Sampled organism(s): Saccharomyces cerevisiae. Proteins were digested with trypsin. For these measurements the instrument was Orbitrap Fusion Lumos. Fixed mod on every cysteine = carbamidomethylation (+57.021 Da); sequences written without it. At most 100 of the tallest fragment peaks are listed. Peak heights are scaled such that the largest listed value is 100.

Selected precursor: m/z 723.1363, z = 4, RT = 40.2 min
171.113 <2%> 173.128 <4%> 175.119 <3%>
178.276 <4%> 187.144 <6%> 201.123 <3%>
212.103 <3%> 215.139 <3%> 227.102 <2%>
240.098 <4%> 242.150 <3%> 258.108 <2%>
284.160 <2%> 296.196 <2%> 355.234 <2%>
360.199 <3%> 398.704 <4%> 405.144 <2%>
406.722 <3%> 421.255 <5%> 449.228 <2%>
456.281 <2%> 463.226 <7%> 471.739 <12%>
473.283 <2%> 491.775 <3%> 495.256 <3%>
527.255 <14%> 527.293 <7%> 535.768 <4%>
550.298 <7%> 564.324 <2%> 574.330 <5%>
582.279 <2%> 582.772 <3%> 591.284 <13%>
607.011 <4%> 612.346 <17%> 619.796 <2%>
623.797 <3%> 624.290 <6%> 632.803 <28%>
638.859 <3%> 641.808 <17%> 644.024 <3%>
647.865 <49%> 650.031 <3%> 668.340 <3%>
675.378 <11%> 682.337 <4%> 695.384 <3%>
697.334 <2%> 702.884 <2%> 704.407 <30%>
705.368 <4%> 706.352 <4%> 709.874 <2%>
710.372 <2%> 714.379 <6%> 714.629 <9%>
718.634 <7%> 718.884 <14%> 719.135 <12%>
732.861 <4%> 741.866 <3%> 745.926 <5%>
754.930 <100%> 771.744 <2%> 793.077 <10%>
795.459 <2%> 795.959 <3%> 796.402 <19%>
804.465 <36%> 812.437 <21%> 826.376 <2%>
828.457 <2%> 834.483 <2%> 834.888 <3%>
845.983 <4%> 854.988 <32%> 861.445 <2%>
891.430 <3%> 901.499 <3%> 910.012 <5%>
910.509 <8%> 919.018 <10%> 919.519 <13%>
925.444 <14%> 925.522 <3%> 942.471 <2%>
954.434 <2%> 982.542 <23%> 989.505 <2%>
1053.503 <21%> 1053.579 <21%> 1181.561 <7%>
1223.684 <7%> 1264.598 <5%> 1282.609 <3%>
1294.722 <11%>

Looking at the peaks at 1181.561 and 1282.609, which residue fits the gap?
The gap amounts to 101.048; the matching residue is threonine (T) at residue mass 101.048.

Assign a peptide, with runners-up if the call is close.
VAIHEVM[Oxidation]EQQTVTIAK[Acetyl]AGIHTTLNAR - probable, 90%

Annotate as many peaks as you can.
175.119 -> y1 | 360.199 -> y3 | 473.283 -> y4 | 574.330 -> y5 | 675.378 -> y6 | 812.437 -> y7 | 406.722 -> y7 2+ | 925.522 -> y8 | 982.542 -> y9 | 491.775 -> y9 2+ | 1053.579 -> y10 | 527.293 -> y10 2+ | 1223.684 -> y11 | 612.346 -> y11 2+ | 1294.722 -> y12 | 647.865 -> y12 2+ | 704.407 -> y13 2+ | 754.930 -> y14 2+ | 804.465 -> y15 2+ | 854.988 -> y16 2+ | 919.018 -> y17 2+ | 171.113 -> b2 | 421.255 -> b4 | 550.298 -> b5 | 796.402 -> b7 | 398.704 -> b7 2+ | 925.444 -> b8 | 463.226 -> b8 2+ | 1053.503 -> b9 | 527.255 -> b9 2+ | 1181.561 -> b10 | 591.284 -> b10 2+ | 1282.609 -> b11 | 641.808 -> b11 2+ | 741.866 -> b13 2+ | 638.859 -> y12-H2O 2+ | 745.926 -> y14-H2O 2+ | 795.459 -> y15-H2O 2+ | 845.983 -> y16-H2O 2+ | 910.012 -> y17-H2O 2+ | 910.509 -> y17-NH3 2+ | 861.445 -> b8-CH4SO | 989.505 -> b9-CH4SO | 582.279 -> b10-H2O 2+ | 582.772 -> b10-NH3 2+ | 1264.598 -> b11-H2O | 632.803 -> b11-H2O 2+ | 682.337 -> b12-H2O 2+ | 732.861 -> b13-H2O 2+ | 718.634 -> precursor-H2O 4+ | 718.884 -> precursor-NH3 4+ | 173.128 -> internal-TV-CO | 187.144 -> internal-TI-CO | 201.123 -> internal-TV | 215.139 -> internal-TI | 240.098 -> internal-EQ-H2O | 242.150 -> internal-AK[Acetyl] | 258.108 -> internal-EQ | 355.234 -> internal-IAK[Acetyl] | 405.144 -> internal-M[Oxidation]EQ | 456.281 -> internal-TIAK[Acetyl] | 719.135 -> precursor-NH3 4+ isotope | 795.959 -> y15-H2O 2+ isotope | 919.519 -> y17 2+ isotope